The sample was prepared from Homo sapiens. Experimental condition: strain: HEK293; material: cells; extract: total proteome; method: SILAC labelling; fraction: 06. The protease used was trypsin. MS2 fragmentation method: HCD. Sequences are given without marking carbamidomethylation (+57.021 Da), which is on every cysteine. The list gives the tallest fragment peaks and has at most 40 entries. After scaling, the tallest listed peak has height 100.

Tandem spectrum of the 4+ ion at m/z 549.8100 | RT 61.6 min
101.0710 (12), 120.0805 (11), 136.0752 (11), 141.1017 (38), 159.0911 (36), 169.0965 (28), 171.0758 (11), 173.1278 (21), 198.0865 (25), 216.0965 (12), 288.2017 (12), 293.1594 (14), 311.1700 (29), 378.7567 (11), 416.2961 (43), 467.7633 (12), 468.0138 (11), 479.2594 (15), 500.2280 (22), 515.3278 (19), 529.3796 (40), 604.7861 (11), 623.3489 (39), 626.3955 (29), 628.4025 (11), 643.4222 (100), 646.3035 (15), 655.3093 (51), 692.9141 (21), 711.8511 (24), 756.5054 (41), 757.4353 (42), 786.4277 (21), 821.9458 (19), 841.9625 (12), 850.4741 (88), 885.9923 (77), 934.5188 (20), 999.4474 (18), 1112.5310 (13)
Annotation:
416.2961 y3 +LRK
529.3796 y4 +L
643.4222 y5 +N
756.5054 y6 +L
378.7567 y6^2
692.9141 y11^2
757.4353 y12^2 +E
850.4741 y13^2 +W
885.9923 y14^2 +A
934.5188 y15^2 +P
623.3489 y15^3
467.7633 y15^4
216.0965 b2 +QS
626.3955 y5-17
841.9625 y13-17^2
198.0865 b2-18
311.1700 b3-18
479.2594 b5-18
604.7861 b10-18^2
655.3093 b11-18^2
711.8511 b12-18^2
101.0710 a1
141.1017 int. PA-28
169.0965 int. PA
159.0911 imm(W)
468.0138 y15^4 13C
Call: QSLPAWEERETILNLLRK (90%)
PTMs: none
Molecular formula: C98H162N28O29
Calculated mass: 2195.2063 Da
Backbone bonds with an ion: 10 of 17
Source protein: Putative ATP-dependent RNA helicase DHX57 (DHX57, Q6P158)
Residues: 542-559
Species: Homo sapiens
Precursor neutral mass: 2195.211 Da